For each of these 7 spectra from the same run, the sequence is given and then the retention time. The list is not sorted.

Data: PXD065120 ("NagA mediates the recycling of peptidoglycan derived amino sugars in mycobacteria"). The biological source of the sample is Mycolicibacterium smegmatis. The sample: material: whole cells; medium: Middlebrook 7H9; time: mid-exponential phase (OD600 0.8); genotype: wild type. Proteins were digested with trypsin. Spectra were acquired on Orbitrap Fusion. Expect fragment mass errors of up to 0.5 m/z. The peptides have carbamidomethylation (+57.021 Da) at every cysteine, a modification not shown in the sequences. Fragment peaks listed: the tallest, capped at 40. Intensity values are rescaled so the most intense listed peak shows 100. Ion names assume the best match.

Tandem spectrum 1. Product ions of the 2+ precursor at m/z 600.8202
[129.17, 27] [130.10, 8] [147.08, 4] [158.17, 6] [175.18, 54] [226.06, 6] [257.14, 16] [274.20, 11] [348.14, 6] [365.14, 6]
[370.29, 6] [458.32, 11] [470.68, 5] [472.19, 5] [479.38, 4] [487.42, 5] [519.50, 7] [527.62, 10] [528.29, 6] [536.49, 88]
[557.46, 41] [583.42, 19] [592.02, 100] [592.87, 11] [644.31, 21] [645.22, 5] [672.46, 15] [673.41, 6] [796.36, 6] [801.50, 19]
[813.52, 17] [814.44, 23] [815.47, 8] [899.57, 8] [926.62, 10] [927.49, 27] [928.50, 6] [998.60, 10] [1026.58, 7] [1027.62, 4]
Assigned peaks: y1-17 = 158.17, y1 = 175.18, b2-18 = 226.06, y2-17 = 257.14, y2 = 274.20, y3-17 = 370.29, y4 = 458.32, y8^2+ = 479.38, y9-18^2+ = 527.62, y9^2+ = 536.49, y5 = 557.46, prec-18^2+ = 592.02, b5 = 644.31, b5 isotope = 645.22, y6 = 672.46, y6 isotope = 673.41, b7-18 = 796.36, y7 = 801.50, b7 = 814.44, b7 isotope = 815.47, a8 = 899.57, b8 = 927.49, b8 isotope = 928.50, a9 = 998.60, b9 = 1026.58, b9 isotope = 1027.62
Likeliest peptide: ENREDVAIVR (prob. 0.99)
Eluted at 25.2 min

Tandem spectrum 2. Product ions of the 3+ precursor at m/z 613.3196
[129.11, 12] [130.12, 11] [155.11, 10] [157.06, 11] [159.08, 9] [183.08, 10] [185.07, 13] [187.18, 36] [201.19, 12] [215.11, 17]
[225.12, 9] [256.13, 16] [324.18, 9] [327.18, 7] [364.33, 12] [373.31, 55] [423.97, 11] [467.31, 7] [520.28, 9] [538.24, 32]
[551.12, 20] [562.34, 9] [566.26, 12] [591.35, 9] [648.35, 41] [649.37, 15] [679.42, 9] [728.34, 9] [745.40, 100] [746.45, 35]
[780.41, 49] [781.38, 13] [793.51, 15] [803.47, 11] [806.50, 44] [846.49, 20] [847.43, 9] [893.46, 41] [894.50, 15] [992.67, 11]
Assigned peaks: y1-18 = 157.06, W immonium = 159.08, a2 = 187.18, b4^2+ = 201.19, b2 = 215.11, y6^2+ = 373.31, y7^2+ = 423.97, b5-18 = 520.28, b5 = 538.24, y4 = 591.35, y5 = 648.35, y5 isotope = 649.37, y6-17 = 728.34, y6 = 745.40, y6 isotope = 746.45, b7 = 780.41, b7 isotope = 781.38, y14-18^2+ = 803.47, y7 = 846.49, y7 isotope = 847.43, b8 = 893.46, b8 isotope = 894.50, b9 = 992.67
Likeliest peptide: DVVSHIEIVTPGTWER (prob. 0.99)
Eluted at 76.9 min

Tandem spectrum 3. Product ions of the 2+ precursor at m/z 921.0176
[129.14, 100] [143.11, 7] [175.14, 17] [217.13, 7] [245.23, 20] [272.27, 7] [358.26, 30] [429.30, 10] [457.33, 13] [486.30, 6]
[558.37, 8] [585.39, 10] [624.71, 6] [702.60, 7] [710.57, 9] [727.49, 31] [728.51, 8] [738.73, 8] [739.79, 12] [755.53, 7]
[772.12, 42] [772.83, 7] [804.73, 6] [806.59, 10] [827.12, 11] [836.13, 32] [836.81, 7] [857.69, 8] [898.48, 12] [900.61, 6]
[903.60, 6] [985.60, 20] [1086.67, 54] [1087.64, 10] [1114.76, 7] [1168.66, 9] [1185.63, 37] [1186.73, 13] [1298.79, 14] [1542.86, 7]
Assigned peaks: a2 = 143.11, y1 = 175.14, y6 = 727.49, y6 isotope = 728.51, b7 = 755.53, y14^2+ = 772.12, y15-18^2+ = 827.12, y15^2+ = 836.13, y8 = 898.48, y9 = 985.60, y10 = 1086.67, y10 isotope = 1087.64, b11 = 1114.76, y11-17 = 1168.66, y11 = 1185.63, y11 isotope = 1186.73, y12 = 1298.79, y14 = 1542.86
Likeliest peptide: AVKPFLVTSGNPPTKER (prob. 0.99)
Eluted at 31.0 min

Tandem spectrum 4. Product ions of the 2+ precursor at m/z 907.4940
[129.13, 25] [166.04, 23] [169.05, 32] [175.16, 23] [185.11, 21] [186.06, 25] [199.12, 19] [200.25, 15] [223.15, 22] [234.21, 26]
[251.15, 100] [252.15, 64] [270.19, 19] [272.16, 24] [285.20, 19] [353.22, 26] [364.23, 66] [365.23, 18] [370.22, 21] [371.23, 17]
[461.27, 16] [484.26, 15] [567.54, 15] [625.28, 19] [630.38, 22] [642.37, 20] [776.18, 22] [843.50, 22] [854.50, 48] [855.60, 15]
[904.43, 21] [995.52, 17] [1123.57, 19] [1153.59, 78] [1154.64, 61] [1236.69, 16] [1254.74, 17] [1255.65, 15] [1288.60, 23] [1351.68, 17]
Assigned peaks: y1-18 = 129.13, a2 = 223.15, b2 = 251.15, b3 = 364.23, b3 isotope = 365.23, y5 = 630.38, b11^2+ = 642.37, y8 = 995.52, y9 = 1123.57, y10 = 1236.69, y11 = 1351.68
Likeliest peptide: LHLVDLQYSDVRLDK (prob. 0.99)
Eluted at 60.6 min

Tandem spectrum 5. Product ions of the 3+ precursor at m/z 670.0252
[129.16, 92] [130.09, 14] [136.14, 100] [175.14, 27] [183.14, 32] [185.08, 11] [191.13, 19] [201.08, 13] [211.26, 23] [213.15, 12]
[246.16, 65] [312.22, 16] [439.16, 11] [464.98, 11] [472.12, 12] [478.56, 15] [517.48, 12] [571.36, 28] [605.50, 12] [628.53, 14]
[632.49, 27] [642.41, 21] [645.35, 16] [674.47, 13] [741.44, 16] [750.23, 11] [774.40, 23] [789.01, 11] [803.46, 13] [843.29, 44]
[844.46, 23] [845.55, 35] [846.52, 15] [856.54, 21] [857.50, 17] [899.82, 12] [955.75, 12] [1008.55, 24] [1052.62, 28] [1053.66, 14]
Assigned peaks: y1 = 175.14, a2 = 183.14, b2 = 211.26, y2 = 246.16, y9^2+ or b9^2+ = 478.56, y5 = 571.36, y18^3+ = 632.49, y6 = 642.41, y7 = 741.44, y14^2+ = 750.23, y16^2+ = 843.29, y8 = 856.54, y17^2+ = 899.82, y10 = 1052.62
Likeliest peptide: LPLSVHDGHPVDVAPLDAR (prob. 0.99)
Eluted at 50.8 min

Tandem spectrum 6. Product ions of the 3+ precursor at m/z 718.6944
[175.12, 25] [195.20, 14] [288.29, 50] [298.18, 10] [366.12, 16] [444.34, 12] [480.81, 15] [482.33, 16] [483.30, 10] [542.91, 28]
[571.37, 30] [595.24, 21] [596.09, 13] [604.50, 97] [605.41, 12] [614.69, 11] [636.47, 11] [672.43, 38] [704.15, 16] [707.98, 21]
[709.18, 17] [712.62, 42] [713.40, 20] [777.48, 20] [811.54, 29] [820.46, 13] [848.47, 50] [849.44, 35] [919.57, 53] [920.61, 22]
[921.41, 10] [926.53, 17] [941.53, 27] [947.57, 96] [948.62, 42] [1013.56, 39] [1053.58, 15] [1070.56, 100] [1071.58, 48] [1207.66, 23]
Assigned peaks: y1 = 175.12, a4 = 444.34, y4 = 482.33, b10^2+ = 542.91, b11^2+ = 571.37, y11^2+ = 604.50, b12^2+ = 614.69, b13^2+ = 672.43, b7 = 777.48, y7 = 811.54, a8 = 820.46, b8 = 848.47, b8 isotope = 849.44, a9 = 919.57, y8 = 926.53, b9 = 947.57, b9 isotope = 948.62, y9 = 1013.56, y10-17 = 1053.58, y10 = 1070.56, y10 isotope = 1071.58, y11 = 1207.66
Likeliest peptide: TDRVSFAAVHGSDVTEVHAR (prob. 0.99)
Eluted at 32.1 min

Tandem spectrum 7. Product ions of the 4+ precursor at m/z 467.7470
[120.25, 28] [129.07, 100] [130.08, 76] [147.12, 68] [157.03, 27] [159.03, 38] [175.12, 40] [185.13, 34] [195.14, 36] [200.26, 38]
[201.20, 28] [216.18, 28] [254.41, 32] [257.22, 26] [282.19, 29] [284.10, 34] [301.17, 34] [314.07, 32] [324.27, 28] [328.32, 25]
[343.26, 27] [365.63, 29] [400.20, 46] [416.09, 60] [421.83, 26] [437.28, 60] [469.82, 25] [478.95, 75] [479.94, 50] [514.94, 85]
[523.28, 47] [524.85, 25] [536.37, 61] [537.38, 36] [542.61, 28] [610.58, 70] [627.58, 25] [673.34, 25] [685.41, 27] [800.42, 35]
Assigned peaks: y1-18 = 129.07, y1 = 147.12, y2 = 284.10, y5^2+ or y9^3+ = 343.26, b4 = 416.09, y10^2+ = 542.61, y5 = 685.41, y6 = 800.42
Likeliest peptide: VTNTLIAAGAGVDTHYHK (prob. 0.99)
Eluted at 35.5 min